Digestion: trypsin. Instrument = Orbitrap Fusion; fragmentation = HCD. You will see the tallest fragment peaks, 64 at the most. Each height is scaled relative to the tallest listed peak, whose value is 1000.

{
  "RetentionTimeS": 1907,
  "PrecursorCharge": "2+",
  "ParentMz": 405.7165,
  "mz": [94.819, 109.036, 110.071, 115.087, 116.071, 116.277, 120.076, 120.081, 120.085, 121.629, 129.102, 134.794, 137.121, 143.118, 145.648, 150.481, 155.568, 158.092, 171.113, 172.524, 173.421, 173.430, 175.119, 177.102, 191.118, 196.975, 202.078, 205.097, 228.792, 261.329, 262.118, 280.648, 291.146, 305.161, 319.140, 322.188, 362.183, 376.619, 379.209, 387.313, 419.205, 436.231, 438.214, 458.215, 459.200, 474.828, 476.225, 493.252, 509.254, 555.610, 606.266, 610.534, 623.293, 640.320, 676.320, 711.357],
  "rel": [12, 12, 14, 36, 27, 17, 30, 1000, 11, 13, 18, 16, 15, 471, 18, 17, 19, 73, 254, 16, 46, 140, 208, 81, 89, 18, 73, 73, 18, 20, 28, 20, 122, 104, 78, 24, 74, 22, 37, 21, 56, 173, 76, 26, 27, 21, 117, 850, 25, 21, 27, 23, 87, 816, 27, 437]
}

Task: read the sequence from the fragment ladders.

Charge 2+ and m/z 405.7165 put the neutral mass of the precursor at 809.418 Da.

y fragments, read from the C-terminus, starting with one water and one proton (19.018):
y1 175.119: +156.101 = R
y2 322.188: +147.069 = F
y3 379.209: +57.021 = G
y4 436.231: +57.022 = G
y5 493.252: +57.021 = G
y6 640.320: +147.068 = F
y7 711.357: +71.037 = A
How far from the last y ion to MH+? 99.07 = V

The sequence assigned to this spectrum is VAFGGGFR, and its computed mass is 809.418 Da.

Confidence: very high
Peak assignments:
immonium F: 120.08
a2: 143.12
y1-NH3: 158.09
b2: 171.11
y1: 175.12
int FG-CO: 177.10
int FG: 205.10
int FGG: 262.12
y2-NH3: 305.16
int FGGG: 319.14
y2: 322.19
y3-NH3: 362.18
y3: 379.21
y4-NH3: 419.21
y4: 436.23
y5-NH3: 476.23
y5: 493.25
y6-NH3: 623.29
y6: 640.32
y7: 711.36